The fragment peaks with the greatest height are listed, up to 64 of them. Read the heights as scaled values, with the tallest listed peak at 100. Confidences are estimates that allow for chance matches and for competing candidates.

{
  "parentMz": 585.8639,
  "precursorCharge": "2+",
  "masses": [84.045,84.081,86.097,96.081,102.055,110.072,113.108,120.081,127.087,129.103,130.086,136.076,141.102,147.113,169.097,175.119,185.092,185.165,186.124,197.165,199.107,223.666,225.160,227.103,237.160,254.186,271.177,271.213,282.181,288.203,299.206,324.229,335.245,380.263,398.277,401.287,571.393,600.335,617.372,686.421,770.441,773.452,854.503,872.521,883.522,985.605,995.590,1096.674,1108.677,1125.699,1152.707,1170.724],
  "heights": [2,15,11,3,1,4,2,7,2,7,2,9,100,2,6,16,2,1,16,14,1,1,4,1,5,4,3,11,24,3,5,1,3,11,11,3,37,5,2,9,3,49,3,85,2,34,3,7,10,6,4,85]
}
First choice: (+57.02)-KLVSDGLIIR
Conf.: possible, 60%
Other contenders: K(+57.02)LVSDGLIIR (unlikely, 30%)
Protein: Ribosomal protein L19 (BJF96_g989, A0A2J8CFP4)
Location: 57-66
Taxon: Verticillium dahliae
Observed mass: 1169.713 Da
Peak assignments, taking the likeliest candidate: 84.081 (K-NH3 immonium) | 86.097 (L/I immonium) | 175.119 (y1) | 186.124 (b1) | 271.177 (y2-NH3) | 271.213 (a2) | 282.181 (b2-NH3) | 288.203 (y2) | 299.206 (b2) | 380.263 (b3-H2O) | 398.277 (b3) | 401.287 (y3) | 571.393 (y5) | 600.335 (b5) | 686.421 (y6) | 770.441 (b7) | 773.452 (y7) | 854.503 (y8-H2O) | 872.521 (y8) | 883.522 (b8) | 985.605 (y9) | 1170.724 (precursor)

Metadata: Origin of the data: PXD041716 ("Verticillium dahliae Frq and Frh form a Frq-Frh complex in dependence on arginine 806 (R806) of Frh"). Sample: Verticillium dahliae JR2. Sample conditions: strain: JR2; material: mycelium; medium: simulated xylem medium; time: 2 days; extract: GFP pull-down eluate. enzyme=trypsin. MS used: Q Exactive HF. The peak lists were processed by MaxQuant, which moves fragments of known charge to their 1+ m/z.